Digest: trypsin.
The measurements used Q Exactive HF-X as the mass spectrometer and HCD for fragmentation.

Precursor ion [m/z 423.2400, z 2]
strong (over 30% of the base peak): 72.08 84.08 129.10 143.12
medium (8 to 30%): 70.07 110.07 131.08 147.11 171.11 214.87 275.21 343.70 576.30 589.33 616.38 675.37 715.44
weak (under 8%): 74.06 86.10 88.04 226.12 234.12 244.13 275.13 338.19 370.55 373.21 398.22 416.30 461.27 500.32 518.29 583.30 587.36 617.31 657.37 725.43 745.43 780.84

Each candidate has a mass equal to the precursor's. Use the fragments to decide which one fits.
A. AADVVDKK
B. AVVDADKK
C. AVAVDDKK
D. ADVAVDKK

B, peptide AVVDADKK.

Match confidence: highly likely
Lower-ranked matches: GLVDLSNK (less likely)
Matched peaks, taking the likeliest candidate: y1 +K (147.11), y2 +K (275.21), y4 +AD (461.27), y5 +D (576.30), y6 +V (675.37), y6++ (338.19), b2 +AV (171.11), y1-H2O (129.10), a2 (143.12), immonium V (72.08), immonium K-NH3 (84.08), immonium D (88.04)